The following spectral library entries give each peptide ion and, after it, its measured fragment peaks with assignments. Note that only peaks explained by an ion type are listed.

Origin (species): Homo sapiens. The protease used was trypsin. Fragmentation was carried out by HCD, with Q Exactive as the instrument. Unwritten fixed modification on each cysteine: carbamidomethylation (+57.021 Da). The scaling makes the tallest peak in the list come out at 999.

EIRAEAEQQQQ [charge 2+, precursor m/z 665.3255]
129.065,200 y1-H2O
130.050,548 y1-NH3
147.077,959 y1
215.139,103 a2
257.124,832 y2-H2O
258.107,647 y2-NH3
275.134,213 y2
385.180,282 y3-H2O
386.166,76 y3-NH3
399.235,89 b3
470.274,58 b4
581.299,73 b5-H2O
599.316,330 b5
652.338,218 b6-H2O
670.353,334 b6
781.383,234 b7-H2O
799.394,999 b7
899.460,231 a8
927.450,768 b8
1027.520,391 a9
1055.503,607 b9
1155.580,197 a10
1183.570,296 b10
Chance of being right: 99%

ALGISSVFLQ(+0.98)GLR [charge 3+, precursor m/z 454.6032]
157.133,565 a2
175.119,358 y1
185.128,233 b2
240.134,65 internal-GIS-H2O
242.149,58 b3
258.143,70 internal-GIS
288.202,54 y2
345.224,315 y3
355.233,51 b4
456.254,337 y4-H2O
474.266,999 y4
587.352,890 y5
734.413,543 y6
1007.546,94 y9
Chance of being right: 99%

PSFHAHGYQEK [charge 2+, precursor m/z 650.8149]
129.102,614 y1-H2O
130.086,337 y1-NH3
136.076,121 immonium Y
147.113,480 y1
157.097,322 a2
167.081,333 b2-H2O
185.092,484 b2
209.104,271 internal-HA
257.140,143 internal-FH-CO
258.109,109 internal-QE
258.145,517 y2-H2O
276.155,406 y2
285.135,202 internal-FH
314.149,284 b3-H2O
332.160,138 b3
356.172,99 internal-FHA
372.166,120 internal-SFH
386.203,212 y3-H2O
387.187,277 y3-NH3
404.214,180 y3
441.225,383 a4
449.204,125 b8^2
469.220,353 b4
485.230,478 y8^2
486.208,132 internal-HGYQ
512.263,181 a5
513.231,282 b9^2
522.249,93 b5-H2O
540.257,413 b5
558.765,396 y9^2
567.277,172 y4
577.754,217 b10^2
593.274,104 y10-H2O^2
593.774,117 y10-H2O^2+i
602.281,513 y10^2
607.271,215 y5-NH3
624.299,752 y5
641.801,275 parent-H2O^2
677.316,265 b6
734.337,186 b7
743.343,111 y6-H2O
761.357,937 y6
832.394,999 y7
869.402,159 a8
897.398,292 b8
969.453,549 y8
1025.457,258 b9
1116.524,177 y9
1154.503,192 b10
1203.551,180 y10
Chance of being right: 99%